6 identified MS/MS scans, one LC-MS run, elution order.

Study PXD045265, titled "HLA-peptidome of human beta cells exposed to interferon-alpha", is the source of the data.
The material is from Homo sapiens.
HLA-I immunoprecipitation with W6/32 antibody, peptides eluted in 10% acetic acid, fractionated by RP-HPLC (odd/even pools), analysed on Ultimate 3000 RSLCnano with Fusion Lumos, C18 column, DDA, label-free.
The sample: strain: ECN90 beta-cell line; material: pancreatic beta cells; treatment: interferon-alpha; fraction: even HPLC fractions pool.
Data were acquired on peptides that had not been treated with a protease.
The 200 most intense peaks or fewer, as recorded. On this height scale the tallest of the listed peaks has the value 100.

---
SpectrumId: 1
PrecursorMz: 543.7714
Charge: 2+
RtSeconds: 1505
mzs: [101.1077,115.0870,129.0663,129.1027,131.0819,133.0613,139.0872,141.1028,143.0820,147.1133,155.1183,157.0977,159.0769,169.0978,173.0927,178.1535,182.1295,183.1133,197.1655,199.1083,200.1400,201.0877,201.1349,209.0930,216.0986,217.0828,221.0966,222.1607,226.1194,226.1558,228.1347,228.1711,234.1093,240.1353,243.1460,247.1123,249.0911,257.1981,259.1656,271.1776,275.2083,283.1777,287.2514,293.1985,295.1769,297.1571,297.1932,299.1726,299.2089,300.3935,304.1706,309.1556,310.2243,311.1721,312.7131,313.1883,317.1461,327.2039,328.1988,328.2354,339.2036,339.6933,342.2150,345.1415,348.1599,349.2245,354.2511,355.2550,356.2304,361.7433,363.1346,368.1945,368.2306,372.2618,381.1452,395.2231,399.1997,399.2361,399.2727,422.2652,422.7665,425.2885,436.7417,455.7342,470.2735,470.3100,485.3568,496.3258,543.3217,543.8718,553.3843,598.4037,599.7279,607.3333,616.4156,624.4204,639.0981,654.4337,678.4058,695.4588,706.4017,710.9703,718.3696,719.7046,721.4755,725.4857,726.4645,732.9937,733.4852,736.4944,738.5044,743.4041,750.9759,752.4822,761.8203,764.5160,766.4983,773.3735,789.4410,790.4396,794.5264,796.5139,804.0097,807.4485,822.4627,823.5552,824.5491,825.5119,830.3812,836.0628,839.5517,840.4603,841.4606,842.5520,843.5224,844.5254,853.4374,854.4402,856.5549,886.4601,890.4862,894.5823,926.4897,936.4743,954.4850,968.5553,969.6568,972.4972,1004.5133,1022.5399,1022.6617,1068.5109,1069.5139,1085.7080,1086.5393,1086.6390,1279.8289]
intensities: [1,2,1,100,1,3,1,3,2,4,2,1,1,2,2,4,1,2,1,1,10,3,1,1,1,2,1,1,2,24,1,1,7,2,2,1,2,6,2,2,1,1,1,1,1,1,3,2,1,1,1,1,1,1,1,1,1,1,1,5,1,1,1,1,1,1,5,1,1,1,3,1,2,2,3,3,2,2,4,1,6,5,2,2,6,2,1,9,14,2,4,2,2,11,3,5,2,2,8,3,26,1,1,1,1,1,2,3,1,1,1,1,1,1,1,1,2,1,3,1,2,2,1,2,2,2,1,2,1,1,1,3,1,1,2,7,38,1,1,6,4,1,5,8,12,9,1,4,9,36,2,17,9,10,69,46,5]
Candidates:
#1 AELRHVM(ox)TN [near certain, 99%]
PTMs: oxidation on M7
Calculated monoisotopic mass: 1085.5288 Da
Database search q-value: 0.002
Marked peaks: y1+ at 133.0613, a2+ at 173.0927, b2+ at 201.0877, y2-H2O+ at 216.0986, y2-NH3+ at 217.0828, y2+ at 234.1093, b5++ at 304.1706, y3-CH4SO+ at 317.1461, internal-VM(ox)T at 348.1599, y3-H2O+ at 363.1346, y3+ at 381.1452, internal-ELR at 399.2361, b4+ at 470.2735, b5+ at 607.3333, a6+ at 678.4058, b6+ at 706.4017, y6+ at 773.3735, b7-CH4SO+ at 789.4410, b7-CH4SO+ M+1 at 790.4396, y7-CH4SO+ at 822.4627, b7+ at 853.4374, b7+ M+1 at 854.4402, y7+ at 886.4601, b8-CH4SO+ at 890.4862, a8+ at 926.4897, b8-H2O+ at 936.4743, b8+ at 954.4850, p+ at 1086.5393

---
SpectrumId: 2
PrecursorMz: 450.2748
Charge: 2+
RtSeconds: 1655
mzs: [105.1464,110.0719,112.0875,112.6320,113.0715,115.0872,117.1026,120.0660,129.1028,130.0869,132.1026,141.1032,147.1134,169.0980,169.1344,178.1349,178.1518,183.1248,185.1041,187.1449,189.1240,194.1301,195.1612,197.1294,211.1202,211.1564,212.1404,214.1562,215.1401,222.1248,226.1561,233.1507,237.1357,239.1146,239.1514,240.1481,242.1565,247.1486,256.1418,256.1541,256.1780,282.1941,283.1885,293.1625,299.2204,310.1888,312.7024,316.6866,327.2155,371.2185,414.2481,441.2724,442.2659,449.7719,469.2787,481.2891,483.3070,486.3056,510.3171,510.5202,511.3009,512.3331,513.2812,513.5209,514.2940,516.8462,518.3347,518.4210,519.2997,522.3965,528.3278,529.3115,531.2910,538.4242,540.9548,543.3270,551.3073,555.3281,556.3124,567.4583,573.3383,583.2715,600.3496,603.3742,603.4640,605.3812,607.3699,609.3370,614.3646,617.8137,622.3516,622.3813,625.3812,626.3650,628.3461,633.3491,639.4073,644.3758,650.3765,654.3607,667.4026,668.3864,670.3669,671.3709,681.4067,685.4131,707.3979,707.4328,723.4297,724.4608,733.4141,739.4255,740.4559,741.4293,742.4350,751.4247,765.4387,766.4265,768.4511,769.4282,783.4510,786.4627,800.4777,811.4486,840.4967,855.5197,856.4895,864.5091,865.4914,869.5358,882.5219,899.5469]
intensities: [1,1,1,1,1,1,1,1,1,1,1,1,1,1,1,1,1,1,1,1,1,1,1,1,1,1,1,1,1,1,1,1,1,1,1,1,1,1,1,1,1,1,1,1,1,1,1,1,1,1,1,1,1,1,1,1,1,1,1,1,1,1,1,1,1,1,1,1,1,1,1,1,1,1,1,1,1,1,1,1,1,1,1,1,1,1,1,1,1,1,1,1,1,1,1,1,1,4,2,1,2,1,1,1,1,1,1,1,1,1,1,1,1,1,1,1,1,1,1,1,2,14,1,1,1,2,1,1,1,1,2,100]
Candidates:
#1 VRASPRTL [very likely, 90%]
PTMs: none
Calculated monoisotopic mass: 898.5348 Da
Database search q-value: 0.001
Marked peaks: immonium R-NH3 at 112.0875, y1+ at 132.1026, y2-H2O+ at 215.1401, y2+ at 233.1507, b2-NH3+ at 239.1514, b5-H2O++ at 247.1486, b5++ at 256.1541, b2+ at 256.1780, a3+ at 299.2204, b3-NH3+ at 310.1888, b3+ at 327.2155, b4+ at 414.2481, p-H2O++ at 441.2724, y4-NH3+ at 469.2787, a5+ at 483.3070, y4+ at 486.3056, b5+ at 511.3009, y5-H2O+ at 555.3281, y5-NH3+ at 556.3124, y5+ at 573.3383, y6-H2O+ at 626.3650, a6+ at 639.4073, y6+ at 644.3758, b6-NH3+ at 650.3765, b6+ at 667.4026, a7+ at 740.4559, b7-NH3+ at 751.4247, b7+ at 768.4511, y7-NH3+ at 783.4510, y7+ at 800.4777, p+ at 899.5469

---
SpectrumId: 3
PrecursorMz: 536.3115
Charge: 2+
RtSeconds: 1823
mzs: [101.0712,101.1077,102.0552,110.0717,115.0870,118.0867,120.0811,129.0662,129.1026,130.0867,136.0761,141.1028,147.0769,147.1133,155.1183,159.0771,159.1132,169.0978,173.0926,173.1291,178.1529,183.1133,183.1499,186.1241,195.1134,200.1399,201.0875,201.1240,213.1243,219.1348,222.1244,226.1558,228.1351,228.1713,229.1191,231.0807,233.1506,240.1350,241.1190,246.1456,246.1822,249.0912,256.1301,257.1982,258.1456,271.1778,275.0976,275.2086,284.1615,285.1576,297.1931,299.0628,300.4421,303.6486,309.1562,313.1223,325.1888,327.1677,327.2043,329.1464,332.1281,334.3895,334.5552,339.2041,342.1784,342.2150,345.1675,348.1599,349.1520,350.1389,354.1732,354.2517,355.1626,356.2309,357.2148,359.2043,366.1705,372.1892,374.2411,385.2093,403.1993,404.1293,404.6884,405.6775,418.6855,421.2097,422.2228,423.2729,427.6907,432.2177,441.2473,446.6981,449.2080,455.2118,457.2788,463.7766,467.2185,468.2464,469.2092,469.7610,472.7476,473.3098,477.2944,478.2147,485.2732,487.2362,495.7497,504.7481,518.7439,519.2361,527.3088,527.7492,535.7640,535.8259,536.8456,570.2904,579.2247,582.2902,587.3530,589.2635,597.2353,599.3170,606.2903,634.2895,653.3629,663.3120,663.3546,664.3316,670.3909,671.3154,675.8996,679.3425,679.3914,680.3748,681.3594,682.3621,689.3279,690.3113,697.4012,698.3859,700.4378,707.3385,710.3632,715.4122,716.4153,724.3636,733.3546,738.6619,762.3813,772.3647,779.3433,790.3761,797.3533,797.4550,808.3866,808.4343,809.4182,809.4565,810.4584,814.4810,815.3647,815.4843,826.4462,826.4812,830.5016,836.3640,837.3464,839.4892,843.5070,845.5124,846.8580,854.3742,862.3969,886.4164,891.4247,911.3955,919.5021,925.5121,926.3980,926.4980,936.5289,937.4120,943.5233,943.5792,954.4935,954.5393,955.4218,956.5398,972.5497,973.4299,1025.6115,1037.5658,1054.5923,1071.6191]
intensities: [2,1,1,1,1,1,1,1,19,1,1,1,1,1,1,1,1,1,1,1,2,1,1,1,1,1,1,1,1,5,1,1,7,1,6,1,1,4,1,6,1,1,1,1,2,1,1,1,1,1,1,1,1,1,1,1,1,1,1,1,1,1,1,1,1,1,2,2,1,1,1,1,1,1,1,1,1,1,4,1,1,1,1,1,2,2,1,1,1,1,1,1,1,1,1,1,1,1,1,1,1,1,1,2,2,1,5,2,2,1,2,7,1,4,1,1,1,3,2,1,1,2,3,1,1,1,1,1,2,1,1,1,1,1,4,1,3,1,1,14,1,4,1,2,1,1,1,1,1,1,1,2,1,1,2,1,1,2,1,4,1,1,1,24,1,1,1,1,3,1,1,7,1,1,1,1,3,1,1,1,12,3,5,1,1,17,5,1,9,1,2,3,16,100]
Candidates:
#1 KENINVKQV [near certain, 99%]
PTMs: none
Calculated monoisotopic mass: 1070.6084 Da
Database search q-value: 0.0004
Marked peaks: immonium Q at 101.0712, a1+ at 101.1077, immonium E at 102.0552, y1+ at 118.0867, y2-H2O+ at 228.1351, y2-NH3+ at 229.1191, b2-H2O+ at 240.1350, b2-NH3+ at 241.1190, y2+ at 246.1456, b2+ at 258.1456, internal-INV at 327.2043, internal-NIN at 342.1784, internal-NVK at 342.2150, b3-NH3+ at 355.1626, y3-H2O+ at 356.2309, y3-NH3+ at 357.2148, b3+ at 372.1892, y3+ at 374.2411, internal-NINV at 441.2473, a4+ at 457.2788, b4-NH3+ at 468.2464, y4+ at 473.3098, b4+ at 485.2732, p-H2O++ at 527.3088, b5-NH3+ at 582.2902, y5+ at 587.3530, b5+ at 599.3170, a6+ at 670.3909, b6-H2O+ at 680.3748, b6-NH3+ at 681.3594, b6-NH3+ M+1 at 682.3621, b6+ at 698.3859, y6+ at 700.4378, y7-NH3+ at 797.4550, b7-NH3+ at 809.4565, b7-NH3+ M+1 at 810.4584, y7+ at 814.4810, y7+ M+1 at 815.4843, b7+ at 826.4812, y8-H2O+ at 925.5121, y8-NH3+ at 926.4980, b8-H2O+ at 936.5289, y8+ at 943.5233, b8+ at 954.5393, p+ at 1071.6191
Looks chimeric with: KEYGQTM(ox)TV, 2+, precursor 536.75. Ions: y2+ at 219.1348, y3+ at 366.1705, b3+ at 421.2097, y4+ at 467.2185, b5+ at 606.2903, b6+ at 707.3385, y7+ at 815.3647, b7+ at 854.3742, b8+ at 955.4218

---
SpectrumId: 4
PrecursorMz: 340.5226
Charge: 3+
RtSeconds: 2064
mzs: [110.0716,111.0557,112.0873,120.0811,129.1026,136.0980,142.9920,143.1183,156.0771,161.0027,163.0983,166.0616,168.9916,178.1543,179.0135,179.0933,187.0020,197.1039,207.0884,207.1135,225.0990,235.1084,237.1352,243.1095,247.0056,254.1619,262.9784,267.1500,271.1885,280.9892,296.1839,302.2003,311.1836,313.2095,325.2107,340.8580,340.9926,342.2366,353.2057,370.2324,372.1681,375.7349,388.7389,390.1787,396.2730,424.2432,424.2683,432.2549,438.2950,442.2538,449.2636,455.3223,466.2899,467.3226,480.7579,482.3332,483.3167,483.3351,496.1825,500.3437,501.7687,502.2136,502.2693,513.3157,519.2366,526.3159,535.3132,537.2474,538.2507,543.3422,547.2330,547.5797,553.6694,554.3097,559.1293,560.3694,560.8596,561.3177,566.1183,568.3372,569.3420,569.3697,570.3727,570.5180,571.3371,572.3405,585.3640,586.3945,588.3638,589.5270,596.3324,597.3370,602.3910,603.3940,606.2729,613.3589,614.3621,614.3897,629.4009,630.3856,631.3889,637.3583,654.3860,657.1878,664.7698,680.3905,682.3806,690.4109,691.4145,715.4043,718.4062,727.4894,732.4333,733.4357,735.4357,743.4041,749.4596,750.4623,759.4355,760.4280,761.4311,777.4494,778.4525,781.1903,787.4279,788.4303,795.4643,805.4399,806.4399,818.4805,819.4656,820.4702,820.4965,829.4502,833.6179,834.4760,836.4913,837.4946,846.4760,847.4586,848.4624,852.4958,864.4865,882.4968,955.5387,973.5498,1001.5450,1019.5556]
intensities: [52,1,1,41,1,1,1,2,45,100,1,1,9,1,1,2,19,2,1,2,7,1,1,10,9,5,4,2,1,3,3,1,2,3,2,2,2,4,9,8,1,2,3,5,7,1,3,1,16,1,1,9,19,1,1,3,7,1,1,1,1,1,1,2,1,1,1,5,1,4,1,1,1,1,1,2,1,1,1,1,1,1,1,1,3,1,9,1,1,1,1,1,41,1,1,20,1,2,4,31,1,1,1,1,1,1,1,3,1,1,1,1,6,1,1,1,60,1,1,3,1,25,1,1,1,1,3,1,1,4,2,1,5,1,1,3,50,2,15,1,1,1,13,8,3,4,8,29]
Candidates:
#1 RRGIFFSH [near certain, 99%]
PTMs: none
Calculated monoisotopic mass: 1018.5461 Da
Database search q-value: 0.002
Marked peaks: immonium H at 110.0716, immonium R-NH3 at 112.0873, immonium F at 120.0811, y1+ at 156.0771, internal-FS-CO at 207.1135, y2-H2O+ at 225.0990, internal-FS at 235.1084, y2+ at 243.1095, b2-NH3+ at 296.1839, b2+ at 313.2095, a3+ at 342.2366, b3-NH3+ at 353.2057, b3+ at 370.2324, y3-H2O+ at 372.1681, y3+ at 390.1787, a4+ at 455.3223, b4-NH3+ at 466.2899, b4+ at 483.3167, y4-H2O+ at 519.2366, y4+ at 537.2474, y4+ M+1 at 538.2507, a5+ at 602.3910, a5+ M+1 at 603.3940, b5-NH3+ at 613.3589, b5-NH3+ M+1 at 614.3621, b5+ at 630.3856, b5+ M+1 at 631.3889, a6+ at 749.4596, a6+ M+1 at 750.4623, b6-NH3+ at 760.4280, b6-NH3+ M+1 at 761.4311, b6+ at 777.4494, b6+ M+1 at 778.4525, a7+ at 836.4913, a7+ M+1 at 837.4946, b7-H2O+ at 846.4760, b7-NH3+ at 847.4586, b7-NH3+ M+1 at 848.4624, b7+ at 864.4865, p+ at 1019.5556

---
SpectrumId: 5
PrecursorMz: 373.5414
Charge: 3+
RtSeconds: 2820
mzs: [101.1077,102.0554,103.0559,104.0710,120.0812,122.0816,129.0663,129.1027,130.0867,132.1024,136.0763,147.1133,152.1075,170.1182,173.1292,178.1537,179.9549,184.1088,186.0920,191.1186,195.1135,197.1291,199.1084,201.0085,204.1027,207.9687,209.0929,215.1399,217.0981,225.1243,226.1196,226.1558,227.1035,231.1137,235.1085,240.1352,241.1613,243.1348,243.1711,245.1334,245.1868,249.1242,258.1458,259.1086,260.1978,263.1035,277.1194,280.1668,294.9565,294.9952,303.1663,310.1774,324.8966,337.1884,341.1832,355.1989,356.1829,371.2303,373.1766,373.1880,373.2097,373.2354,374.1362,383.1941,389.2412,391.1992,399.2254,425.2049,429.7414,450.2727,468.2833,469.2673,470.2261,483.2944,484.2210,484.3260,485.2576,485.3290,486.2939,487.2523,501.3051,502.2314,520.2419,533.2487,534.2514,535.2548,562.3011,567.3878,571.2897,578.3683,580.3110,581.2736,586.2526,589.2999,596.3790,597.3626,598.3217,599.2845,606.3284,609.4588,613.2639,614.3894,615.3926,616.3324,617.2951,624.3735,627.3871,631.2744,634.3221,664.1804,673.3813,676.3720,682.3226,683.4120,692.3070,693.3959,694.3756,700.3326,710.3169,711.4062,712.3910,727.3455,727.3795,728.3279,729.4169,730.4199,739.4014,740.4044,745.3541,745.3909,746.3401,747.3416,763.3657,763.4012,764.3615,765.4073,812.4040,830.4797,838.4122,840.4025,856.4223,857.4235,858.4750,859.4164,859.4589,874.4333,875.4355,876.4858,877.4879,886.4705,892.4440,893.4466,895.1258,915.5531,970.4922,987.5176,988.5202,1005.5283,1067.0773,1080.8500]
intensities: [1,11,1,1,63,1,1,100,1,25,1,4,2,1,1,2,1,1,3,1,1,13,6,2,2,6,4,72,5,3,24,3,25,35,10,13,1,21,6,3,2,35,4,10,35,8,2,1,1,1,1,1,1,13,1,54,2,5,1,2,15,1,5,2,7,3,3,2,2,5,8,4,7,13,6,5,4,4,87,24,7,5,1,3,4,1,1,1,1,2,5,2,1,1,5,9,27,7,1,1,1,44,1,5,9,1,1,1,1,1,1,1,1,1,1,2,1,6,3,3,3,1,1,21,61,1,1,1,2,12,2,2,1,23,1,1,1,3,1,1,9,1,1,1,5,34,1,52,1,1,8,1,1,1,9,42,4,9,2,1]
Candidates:
#1 LEFDKPEKL [near certain, 99%]
PTMs: none
Calculated monoisotopic mass: 1117.6019 Da
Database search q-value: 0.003
Marked peaks: immonium K at 101.1077, immonium E at 102.0554, immonium F at 120.0812, y1+ at 132.1024, internal-PE-CO at 199.1084, internal-PE-H2O at 209.0929, a2+ at 215.1399, b2-H2O+ at 225.1243, internal-KP at 226.1558, internal-PE at 227.1035, internal-FD-CO at 235.1085, internal-EK-H2O at 240.1352, b2+ at 243.1348, y2-NH3+ at 243.1711, internal-EF-CO at 249.1242, internal-EK at 258.1458, internal-EF-H2O at 259.1086, y2+ at 260.1978, internal-FD at 263.1035, internal-EF at 277.1194, internal-KPE-H2O at 337.1884, internal-DKP at 341.1832, internal-KPE at 355.1989, y3-H2O+ at 371.2303, y3+ at 389.2412, internal-FDK at 391.1992, y7-H2O++ at 429.7414, y4-H2O+ at 468.2833, y4-NH3+ at 469.2673, internal-DKPE at 470.2261, internal-KPEK at 483.2944, b8-H2O++ at 485.2576, y4+ at 486.2939, internal-EFDK at 520.2419, y5-H2O+ at 596.3790, y5-NH3+ at 597.3626, y5+ at 614.3894, y5+ M+1 at 615.3926, y6-H2O+ at 711.4062, y6-NH3+ at 712.3910, y6+ at 729.4169, y6+ M+1 at 730.4199, y7-H2O+ at 858.4750, b7+ at 859.4164, y7-NH3+ at 859.4589, y7+ at 876.4858, y7+ M+1 at 877.4879, b8-NH3+ at 970.4922, b8+ at 987.5176, b8+ M+1 at 988.5202, y8+ at 1005.5283

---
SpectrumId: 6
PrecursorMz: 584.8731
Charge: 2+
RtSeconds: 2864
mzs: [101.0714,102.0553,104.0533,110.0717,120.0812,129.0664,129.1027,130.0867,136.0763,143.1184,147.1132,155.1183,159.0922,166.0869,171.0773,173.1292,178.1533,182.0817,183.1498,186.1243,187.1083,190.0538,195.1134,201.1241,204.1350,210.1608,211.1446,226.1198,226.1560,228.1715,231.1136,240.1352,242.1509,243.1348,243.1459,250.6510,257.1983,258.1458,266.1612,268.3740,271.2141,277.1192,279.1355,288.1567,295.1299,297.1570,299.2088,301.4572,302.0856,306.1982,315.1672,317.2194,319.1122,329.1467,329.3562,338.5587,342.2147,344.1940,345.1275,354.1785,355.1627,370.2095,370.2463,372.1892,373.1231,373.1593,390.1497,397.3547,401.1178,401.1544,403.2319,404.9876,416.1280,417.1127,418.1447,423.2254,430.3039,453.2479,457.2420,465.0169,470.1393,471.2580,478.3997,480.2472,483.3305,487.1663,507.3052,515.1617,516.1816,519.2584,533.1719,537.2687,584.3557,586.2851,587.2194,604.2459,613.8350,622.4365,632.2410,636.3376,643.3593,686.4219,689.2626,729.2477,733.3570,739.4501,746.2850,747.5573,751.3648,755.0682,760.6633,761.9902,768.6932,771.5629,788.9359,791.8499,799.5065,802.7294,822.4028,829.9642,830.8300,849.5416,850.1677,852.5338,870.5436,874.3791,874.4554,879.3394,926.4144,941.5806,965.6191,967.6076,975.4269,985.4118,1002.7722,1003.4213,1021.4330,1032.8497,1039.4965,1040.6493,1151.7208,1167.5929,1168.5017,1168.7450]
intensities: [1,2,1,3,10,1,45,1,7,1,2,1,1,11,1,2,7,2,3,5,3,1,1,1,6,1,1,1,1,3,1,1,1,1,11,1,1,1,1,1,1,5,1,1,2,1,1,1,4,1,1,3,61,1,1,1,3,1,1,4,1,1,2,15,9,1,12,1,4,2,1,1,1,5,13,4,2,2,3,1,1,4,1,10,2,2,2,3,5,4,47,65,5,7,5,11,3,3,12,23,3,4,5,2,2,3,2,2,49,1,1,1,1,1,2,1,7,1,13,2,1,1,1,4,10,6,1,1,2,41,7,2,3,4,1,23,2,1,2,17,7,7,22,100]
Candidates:
#1 KVAAIQQILGK [very likely, 90%]
PTMs: none
Calculated monoisotopic mass: 1167.7339 Da
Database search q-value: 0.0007
Marked peaks: immonium Q at 101.0714, y1-H2O+ at 129.1027, y1-NH3+ at 130.0867, y1+ at 147.1132, y2-H2O+ at 186.1243, y2-NH3+ at 187.1083, y2+ at 204.1350, b2-H2O+ at 210.1608, b2-NH3+ at 211.1446, b2+ at 228.1715, a3+ at 271.2141, b3+ at 299.2088, b6++ at 306.1982, y3+ at 317.2194, b4+ at 370.2463, y4+ at 430.3039, b5+ at 483.3305, y6+ at 686.4219, b7+ at 739.4501, y7+ at 799.5065, b8+ at 852.5338, y8+ at 870.5436, y9+ at 941.5806, b9+ at 965.6191, y10+ at 1040.6493, p+ at 1168.7450